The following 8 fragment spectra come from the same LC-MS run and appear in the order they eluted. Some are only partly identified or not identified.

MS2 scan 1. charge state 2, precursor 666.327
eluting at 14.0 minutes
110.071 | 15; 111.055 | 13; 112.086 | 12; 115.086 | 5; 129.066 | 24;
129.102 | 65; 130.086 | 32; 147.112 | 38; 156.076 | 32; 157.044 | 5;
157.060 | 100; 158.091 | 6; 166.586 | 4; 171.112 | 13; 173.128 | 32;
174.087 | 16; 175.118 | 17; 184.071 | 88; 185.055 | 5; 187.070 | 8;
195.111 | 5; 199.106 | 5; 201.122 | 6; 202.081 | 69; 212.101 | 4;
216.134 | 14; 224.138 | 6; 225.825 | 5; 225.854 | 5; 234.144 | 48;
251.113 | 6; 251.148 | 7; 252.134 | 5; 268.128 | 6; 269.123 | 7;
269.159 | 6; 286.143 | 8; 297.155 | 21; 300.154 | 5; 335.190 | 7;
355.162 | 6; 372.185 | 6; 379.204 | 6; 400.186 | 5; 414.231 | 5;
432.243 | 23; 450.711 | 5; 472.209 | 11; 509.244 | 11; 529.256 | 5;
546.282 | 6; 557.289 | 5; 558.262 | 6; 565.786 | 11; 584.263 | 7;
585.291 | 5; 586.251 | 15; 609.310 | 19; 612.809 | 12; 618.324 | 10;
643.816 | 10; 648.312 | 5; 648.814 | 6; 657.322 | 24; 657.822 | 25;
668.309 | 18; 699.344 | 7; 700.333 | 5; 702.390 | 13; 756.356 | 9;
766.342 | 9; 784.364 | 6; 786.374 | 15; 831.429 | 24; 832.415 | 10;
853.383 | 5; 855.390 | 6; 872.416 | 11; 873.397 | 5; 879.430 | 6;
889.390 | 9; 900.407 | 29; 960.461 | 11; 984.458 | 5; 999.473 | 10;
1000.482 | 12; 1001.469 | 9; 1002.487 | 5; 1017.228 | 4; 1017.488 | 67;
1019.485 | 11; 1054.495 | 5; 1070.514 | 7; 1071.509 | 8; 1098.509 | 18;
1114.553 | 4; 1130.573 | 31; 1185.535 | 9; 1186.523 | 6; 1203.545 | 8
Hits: {"(cam)-GSLGEERNPTSK": "90%"}
Monoisotopic mass: 1330.6477 Da | Matched intensity: 63% | Protein: Protein polybromo-1 (PBRM1, Q86U86)
What each peak is: 147.112 (y1); 234.144 (y2); 335.190 (y3); 432.243 (y4); 546.282 (y5); 702.390 (y6); 831.429 (y7); 960.461 (y8); 1017.488 (y9); 509.244 (y9^2+); 1130.573 (y10); 565.786 (y10^2+); 609.310 (y11^2+); 202.081 (b2); 372.185 (b4); 786.374 (b7); 900.407 (b8); 450.711 (b8^2+); 1098.509 (b10); 1185.535 (b11); 129.102 (y1-H2O); 130.086 (y1-NH3); 216.134 (y2-H2O); 414.231 (y4-H2O); 529.256 (y5-NH3); 999.473 (y9-H2O); 1000.482 (y9-NH3); 557.289 (y10-NH3^2+); 184.071 (b2-H2O); 297.155 (b3-H2O); 584.263 (b11-H2O^2+); 174.087 (a2); 872.416 (a8); 1070.514 (a10); 657.322 (precursor-H2O^2+); 657.822 (precursor-NH3^2+); 171.112 (internal LG); 173.128 (internal SL-CO); 187.070 (internal GE); 199.106 (internal PT); 201.122 (internal SL); 212.101 (internal NP); 300.154 (internal LGE); 472.209 (internal GEER); 112.086 (imm. R-NH3); 1071.509 (a10 M+1)

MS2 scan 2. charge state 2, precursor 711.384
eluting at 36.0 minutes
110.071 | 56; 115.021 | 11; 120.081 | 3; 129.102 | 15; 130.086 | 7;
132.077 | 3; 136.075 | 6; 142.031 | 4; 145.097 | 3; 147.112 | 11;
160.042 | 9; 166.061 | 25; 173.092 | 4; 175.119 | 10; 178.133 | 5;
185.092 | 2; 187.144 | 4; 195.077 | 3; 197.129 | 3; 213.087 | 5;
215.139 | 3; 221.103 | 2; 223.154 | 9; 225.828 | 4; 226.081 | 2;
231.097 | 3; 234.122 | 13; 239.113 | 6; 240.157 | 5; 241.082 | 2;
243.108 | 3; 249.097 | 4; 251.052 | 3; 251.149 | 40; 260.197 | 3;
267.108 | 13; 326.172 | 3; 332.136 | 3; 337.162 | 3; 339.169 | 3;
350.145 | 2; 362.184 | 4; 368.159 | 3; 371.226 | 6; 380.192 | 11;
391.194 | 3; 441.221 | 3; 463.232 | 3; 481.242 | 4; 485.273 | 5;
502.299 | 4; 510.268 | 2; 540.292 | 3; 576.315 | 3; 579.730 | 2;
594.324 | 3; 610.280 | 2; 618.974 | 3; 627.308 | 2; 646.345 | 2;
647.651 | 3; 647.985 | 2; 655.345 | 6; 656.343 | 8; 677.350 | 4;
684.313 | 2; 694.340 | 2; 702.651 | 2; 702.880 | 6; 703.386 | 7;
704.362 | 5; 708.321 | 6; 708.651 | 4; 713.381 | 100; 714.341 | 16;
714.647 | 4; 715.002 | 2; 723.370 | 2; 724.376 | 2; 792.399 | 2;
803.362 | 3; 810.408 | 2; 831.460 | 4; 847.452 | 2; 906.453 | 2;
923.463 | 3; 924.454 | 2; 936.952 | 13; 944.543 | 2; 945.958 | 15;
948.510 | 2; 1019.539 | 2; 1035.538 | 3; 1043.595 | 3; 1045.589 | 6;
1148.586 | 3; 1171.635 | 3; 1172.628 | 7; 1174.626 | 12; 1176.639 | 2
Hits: {"IHETIETIN(-nh3)QLK": "45%", "IHETIETINQ(-nh3)LK": "25%"}
Localization is not certain.
What each peak is (first sequence): 147.112 (y1); 260.197 (y2); 485.273 (y4); 1171.635 (y10); 251.149 (b2); 380.192 (b3); 481.242 (b4); 594.324 (b5); 723.370 (b6); 362.184 (b6^2+); 129.102 (y1-H2O); 130.086 (y1-NH3); 371.226 (y3-NH3); 463.232 (b4-H2O); 576.315 (b5-H2O); 223.154 (a2); 702.880 (precursor-NH3^2+); 350.145 (internal HET-H2O); 368.159 (internal HET); 110.071 (imm. H); 703.386 (precursor-NH3^2+ M+1)

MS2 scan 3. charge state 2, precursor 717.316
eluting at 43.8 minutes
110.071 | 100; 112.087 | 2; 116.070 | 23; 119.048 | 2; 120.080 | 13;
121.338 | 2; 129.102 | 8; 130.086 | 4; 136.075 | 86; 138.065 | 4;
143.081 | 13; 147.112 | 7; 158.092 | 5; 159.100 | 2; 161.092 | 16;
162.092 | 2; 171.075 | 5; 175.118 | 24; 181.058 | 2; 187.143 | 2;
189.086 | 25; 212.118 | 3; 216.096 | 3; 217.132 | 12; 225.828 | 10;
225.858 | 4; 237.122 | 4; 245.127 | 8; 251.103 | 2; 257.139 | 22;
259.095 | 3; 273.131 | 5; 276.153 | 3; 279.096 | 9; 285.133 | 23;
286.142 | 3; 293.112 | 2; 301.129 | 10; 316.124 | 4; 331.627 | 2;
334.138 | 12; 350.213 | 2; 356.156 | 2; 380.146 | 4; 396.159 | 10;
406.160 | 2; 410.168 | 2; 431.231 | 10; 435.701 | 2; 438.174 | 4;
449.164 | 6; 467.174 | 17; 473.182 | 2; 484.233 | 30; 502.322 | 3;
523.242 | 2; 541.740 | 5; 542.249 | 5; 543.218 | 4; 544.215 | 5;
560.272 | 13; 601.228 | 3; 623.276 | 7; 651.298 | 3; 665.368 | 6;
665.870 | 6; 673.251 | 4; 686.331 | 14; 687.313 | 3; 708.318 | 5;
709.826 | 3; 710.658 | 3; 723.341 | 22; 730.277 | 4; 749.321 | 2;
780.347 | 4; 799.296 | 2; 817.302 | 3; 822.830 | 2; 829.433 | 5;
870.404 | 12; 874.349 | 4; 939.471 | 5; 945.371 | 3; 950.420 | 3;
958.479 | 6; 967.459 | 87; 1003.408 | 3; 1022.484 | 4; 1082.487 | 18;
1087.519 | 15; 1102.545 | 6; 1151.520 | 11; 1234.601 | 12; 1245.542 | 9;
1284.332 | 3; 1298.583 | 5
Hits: {"STYDPFYEQQR": "99%"}
Monoisotopic mass: 1432.6259 Da | Matched intensity: 52% | Protein: Chromatin-remodeling ATPase INO80 (INO80, Q9ULG1)
What each peak is: 175.118 (y1); 431.231 (y3); 560.272 (y4); 723.341 (y5); 870.404 (y6); 435.701 (y6^2+); 967.459 (y7); 484.233 (y7^2+); 1082.487 (y8); 541.740 (y8^2+); 1245.542 (y9); 623.276 (y9^2+); 189.086 (b2); 467.174 (b4); 874.349 (b7); 1003.408 (b8); 158.092 (y1-NH3); 950.420 (y7-NH3); 171.075 (b2-H2O); 334.138 (b3-H2O); 449.164 (b4-H2O); 161.092 (a2); 708.318 (precursor-H2O^2+); 217.132 (internal PF-CO); 245.127 (internal PF); 251.103 (internal YD-CO); 279.096 (internal YD); 293.112 (internal YE); 380.146 (internal TYD); 112.087 (imm. R-NH3); 120.080 (imm. F); 136.075 (imm. Y)

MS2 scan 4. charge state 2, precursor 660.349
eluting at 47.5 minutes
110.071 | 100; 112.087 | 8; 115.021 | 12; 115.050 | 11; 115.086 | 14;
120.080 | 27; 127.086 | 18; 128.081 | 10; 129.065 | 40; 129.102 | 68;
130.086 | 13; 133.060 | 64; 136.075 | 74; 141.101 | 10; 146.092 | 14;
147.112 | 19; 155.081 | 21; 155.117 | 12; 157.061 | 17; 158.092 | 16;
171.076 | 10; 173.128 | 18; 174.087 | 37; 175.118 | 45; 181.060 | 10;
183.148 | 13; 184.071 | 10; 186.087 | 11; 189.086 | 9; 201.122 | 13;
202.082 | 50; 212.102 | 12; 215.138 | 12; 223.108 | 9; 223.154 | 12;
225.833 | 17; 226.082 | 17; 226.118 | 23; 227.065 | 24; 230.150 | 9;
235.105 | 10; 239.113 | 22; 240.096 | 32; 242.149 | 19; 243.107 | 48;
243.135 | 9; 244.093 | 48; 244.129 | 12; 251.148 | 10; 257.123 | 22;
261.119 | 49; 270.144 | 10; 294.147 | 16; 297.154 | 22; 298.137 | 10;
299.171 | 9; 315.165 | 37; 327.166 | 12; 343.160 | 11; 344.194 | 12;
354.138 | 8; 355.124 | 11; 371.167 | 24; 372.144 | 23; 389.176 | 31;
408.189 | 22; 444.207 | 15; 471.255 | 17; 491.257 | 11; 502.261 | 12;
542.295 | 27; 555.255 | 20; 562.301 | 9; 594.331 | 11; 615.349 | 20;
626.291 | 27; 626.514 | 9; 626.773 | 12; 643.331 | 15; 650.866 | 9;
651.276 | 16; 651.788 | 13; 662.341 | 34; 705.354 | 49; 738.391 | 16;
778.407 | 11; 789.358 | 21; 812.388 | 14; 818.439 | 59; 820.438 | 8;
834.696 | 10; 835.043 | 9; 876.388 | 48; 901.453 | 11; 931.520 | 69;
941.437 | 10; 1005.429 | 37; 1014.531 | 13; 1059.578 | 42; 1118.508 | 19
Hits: {"KDQVAYLIQQN": "99%"}
Monoisotopic mass: 1318.6881 Da | Matched intensity: 33% | Protein: Importin subunit alpha-3 (KPNA4, O00629)
What each peak is: 133.060 (y1); 261.119 (y2); 389.176 (y3); 502.261 (y4); 615.349 (y5); 778.407 (y6); 244.129 (b2); 471.255 (b4); 542.295 (b5); 705.354 (b6); 818.439 (b7); 931.520 (b8); 1059.578 (b9); 115.050 (y1-H2O); 243.107 (y2-H2O); 244.093 (y2-NH3); 371.167 (y3-H2O); 226.118 (b2-H2O); 344.194 (a3); 299.171 (internal QVA); 343.160 (internal DQV); 136.075 (imm. Y)

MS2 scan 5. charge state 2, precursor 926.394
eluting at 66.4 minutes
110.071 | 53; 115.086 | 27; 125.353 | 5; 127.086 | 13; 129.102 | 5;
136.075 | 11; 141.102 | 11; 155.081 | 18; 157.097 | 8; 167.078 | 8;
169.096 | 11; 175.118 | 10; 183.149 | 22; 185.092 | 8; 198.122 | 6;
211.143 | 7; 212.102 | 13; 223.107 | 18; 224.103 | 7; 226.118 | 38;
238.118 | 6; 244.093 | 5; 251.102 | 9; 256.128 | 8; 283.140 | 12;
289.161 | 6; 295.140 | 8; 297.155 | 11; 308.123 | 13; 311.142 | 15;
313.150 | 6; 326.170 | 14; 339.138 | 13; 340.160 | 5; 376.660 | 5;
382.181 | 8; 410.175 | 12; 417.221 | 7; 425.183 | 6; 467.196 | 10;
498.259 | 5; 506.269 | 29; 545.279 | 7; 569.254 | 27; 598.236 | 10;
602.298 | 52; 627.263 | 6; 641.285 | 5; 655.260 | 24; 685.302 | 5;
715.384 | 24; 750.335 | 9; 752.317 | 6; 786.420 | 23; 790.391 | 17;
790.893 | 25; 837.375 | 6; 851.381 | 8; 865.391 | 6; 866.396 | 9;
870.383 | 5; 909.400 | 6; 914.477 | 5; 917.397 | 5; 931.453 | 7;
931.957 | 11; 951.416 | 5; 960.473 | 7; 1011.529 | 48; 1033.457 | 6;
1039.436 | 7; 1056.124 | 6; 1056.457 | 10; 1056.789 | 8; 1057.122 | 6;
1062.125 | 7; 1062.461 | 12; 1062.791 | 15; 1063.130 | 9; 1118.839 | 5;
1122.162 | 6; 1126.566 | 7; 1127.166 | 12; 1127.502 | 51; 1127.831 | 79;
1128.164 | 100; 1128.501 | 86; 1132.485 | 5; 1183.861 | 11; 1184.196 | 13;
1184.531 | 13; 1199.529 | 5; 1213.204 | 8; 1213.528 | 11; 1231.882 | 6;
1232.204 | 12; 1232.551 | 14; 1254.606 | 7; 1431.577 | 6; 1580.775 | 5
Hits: {"SYGLSMDFNSPNDYNK": "70%"}
What each peak is: 750.335 (y6); 837.375 (y7); 951.416 (y8); 1213.528 (y10); 1431.577 (y12); 251.102 (b2); 308.123 (b3); 129.102 (y1-H2O); 223.107 (a2); 917.397 (precursor-H2O^2+); 136.075 (imm. Y)

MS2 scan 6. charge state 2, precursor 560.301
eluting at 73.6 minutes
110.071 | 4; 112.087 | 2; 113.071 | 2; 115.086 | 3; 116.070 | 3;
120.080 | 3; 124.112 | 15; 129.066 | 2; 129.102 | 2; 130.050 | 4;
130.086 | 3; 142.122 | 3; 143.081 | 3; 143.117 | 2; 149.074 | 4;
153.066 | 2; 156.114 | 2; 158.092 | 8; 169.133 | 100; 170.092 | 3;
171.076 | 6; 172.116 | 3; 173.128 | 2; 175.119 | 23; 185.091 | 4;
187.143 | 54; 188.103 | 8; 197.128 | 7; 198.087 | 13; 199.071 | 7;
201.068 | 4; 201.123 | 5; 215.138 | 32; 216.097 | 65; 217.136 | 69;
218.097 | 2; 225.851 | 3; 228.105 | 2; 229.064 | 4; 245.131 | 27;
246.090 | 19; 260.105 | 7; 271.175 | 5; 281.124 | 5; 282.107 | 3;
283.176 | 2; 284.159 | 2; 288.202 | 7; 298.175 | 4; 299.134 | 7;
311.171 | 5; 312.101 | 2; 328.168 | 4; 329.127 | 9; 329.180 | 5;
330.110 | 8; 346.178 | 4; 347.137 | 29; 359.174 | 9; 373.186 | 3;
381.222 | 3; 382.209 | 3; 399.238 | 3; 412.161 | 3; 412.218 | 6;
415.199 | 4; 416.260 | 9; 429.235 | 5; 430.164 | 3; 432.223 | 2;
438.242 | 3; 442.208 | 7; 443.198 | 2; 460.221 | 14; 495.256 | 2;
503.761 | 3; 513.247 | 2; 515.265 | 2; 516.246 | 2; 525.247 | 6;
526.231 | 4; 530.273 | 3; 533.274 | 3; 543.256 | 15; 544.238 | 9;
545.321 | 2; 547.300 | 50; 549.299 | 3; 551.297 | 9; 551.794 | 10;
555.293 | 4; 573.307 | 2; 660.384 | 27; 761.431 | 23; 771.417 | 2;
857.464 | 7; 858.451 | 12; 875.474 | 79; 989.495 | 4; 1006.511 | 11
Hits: {"LMNTIMQLR": "99%"}
Monoisotopic mass: 1118.5940 Da | Matched intensity: 70%
What each peak is: 175.119 (y1); 288.202 (y2); 416.260 (y3); 547.300 (y4); 660.384 (y5); 761.431 (y6); 381.222 (y6^2+); 875.474 (y7); 438.242 (y7^2+); 1006.511 (y8); 503.761 (y8^2+); 245.131 (b2); 359.174 (b3); 460.221 (b4); 573.307 (b5); 158.092 (y1-NH3); 271.175 (y2-NH3); 399.238 (y3-NH3); 530.273 (y4-NH3); 857.464 (y7-H2O); 858.451 (y7-NH3); 429.235 (y7-H2O^2+); 989.495 (y8-NH3); 442.208 (b4-H2O); 443.198 (b4-NH3); 555.293 (b5-H2O); 217.136 (a2); 432.223 (a4); 551.297 (precursor-H2O^2+); 551.794 (precursor-NH3^2+); 187.143 (internal TI-CO); 188.103 (internal NT-CO); 197.128 (internal TI-H2O); 198.087 (internal NT-H2O); 215.138 (internal TI); 216.097 (internal NT); 218.097 (internal MN-CO); 246.090 (internal MN); 260.105 (internal MQ); 311.171 (internal NTI-H2O); 328.168 (internal TIM-H2O); 329.127 (internal MNT-H2O); 329.180 (internal NTI); 346.178 (internal TIM); 347.137 (internal MNT); 373.186 (internal IMQ); 112.087 (imm. R-NH3)

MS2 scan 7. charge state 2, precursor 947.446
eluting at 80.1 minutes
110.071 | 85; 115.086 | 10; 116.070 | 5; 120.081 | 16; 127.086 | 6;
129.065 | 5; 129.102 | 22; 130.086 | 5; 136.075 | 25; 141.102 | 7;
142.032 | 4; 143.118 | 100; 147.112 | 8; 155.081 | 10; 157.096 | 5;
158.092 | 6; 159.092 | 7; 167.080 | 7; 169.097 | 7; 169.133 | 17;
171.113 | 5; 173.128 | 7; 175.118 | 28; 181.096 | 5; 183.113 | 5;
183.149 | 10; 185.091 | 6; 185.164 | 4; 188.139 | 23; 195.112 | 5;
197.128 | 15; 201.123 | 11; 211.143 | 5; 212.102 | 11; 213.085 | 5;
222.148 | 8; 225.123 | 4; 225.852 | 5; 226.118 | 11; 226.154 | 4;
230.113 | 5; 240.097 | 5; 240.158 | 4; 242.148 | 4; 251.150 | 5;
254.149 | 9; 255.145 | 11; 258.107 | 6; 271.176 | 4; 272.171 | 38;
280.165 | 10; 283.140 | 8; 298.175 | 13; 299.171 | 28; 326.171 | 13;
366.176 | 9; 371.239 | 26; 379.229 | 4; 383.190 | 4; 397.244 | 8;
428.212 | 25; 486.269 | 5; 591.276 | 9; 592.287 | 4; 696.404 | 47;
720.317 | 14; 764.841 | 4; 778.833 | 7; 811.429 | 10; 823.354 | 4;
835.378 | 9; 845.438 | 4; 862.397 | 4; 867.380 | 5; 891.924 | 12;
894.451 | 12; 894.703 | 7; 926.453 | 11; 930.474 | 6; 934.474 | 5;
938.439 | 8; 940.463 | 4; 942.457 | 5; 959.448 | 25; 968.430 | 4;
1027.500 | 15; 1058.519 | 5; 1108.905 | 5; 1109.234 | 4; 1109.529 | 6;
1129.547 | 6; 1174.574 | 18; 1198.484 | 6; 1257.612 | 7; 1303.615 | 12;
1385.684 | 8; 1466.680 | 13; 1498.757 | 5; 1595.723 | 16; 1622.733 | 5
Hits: {"(cam)-IQEYEFTDDPIDVPR": "90%"}
Monoisotopic mass: 1892.8792 Da | Matched intensity: 53% | Protein: Transcriptional adapter 3 (TADA3, O75528)
What each peak is: 175.118 (y1); 272.171 (y2); 371.239 (y3); 486.269 (y4); 696.404 (y6); 811.429 (y7); 926.453 (y8); 1027.500 (y9); 1174.574 (y10); 1303.615 (y11); 1466.680 (y12); 1595.723 (y13); 862.397 (y14^2+); 171.113 (b1); 299.171 (b2); 428.212 (b3); 591.276 (b4); 720.317 (b5); 867.380 (b6); 968.430 (b7); 1198.484 (b9); 1622.733 (b13); 158.092 (y1-NH3); 255.145 (y2-NH3); 143.118 (a1); 271.176 (a2); 938.439 (precursor-H2O^2+); 169.133 (internal VP-CO); 183.149 (internal PI-CO); 185.091 (internal DP-CO); 197.128 (internal VP); 211.143 (internal PI); 213.085 (internal DP); 230.113 (internal QE-CO); 240.097 (internal QE-H2O); 258.107 (internal QE); 326.171 (internal DPI); 120.081 (imm. F); 136.075 (imm. Y)

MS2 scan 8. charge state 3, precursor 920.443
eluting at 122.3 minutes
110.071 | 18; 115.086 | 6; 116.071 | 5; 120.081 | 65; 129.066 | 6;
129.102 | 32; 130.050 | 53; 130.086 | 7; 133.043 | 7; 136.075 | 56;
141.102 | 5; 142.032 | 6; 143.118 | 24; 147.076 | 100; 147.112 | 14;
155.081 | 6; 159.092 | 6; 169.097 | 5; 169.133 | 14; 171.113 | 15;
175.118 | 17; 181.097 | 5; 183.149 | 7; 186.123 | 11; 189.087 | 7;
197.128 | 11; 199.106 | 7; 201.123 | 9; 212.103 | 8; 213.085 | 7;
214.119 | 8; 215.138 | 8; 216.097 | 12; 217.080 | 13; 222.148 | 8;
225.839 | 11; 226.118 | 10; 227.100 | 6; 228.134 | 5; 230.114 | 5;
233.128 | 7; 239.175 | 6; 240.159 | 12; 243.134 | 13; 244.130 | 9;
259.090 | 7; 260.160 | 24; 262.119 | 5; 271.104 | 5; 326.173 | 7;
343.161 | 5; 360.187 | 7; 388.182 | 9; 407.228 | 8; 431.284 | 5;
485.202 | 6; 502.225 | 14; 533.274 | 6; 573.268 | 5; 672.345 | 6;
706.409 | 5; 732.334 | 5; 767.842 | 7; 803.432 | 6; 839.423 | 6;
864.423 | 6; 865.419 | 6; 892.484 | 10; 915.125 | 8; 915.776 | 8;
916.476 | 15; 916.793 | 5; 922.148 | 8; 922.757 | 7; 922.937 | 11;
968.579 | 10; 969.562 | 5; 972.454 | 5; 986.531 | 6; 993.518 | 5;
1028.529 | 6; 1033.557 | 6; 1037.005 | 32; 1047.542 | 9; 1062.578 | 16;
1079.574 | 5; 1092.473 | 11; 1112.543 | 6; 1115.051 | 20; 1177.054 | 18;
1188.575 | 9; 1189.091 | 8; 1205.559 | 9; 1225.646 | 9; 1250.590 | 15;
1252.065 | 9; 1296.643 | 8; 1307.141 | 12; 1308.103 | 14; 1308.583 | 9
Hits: {"SGSGVNPYC(cam)GLIEEAYGLDKIEFLQ": "90%"}
Monoisotopic mass: 2758.3160 Da | Matched intensity: 42% | Protein: Importin subunit alpha-7 (KPNA6, O60684)
What each peak is: 147.076 (y1); 260.160 (y2); 407.228 (y3); 892.484 (y7); 1062.578 (y9); 1225.646 (y10); 388.182 (b5); 502.225 (b6); 1092.473 (b11); 1205.559 (b12); 1177.054 (b22^2+); 1250.590 (b23^2+); 1307.141 (b24^2+); 129.066 (y1-H2O); 130.050 (y1-NH3); 243.134 (y2-NH3); 271.104 (b4-H2O); 485.202 (b6-NH3); 360.187 (a5); 226.118 (internal SGV-H2O); 244.130 (internal SGV); 120.081 (imm. F); 133.043 (imm. C(cam)); 136.075 (imm. Y)

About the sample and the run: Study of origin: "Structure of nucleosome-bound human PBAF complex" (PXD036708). The sample originates from Homo sapiens. The sample: strain: Expi293F; material: purified recombinant PBAF complex bound to acetylated nucleosome; treatment: DSS cross-linking with ADP-BeF3. Enzyme: trypsin. Measured on Q Exactive (HCD).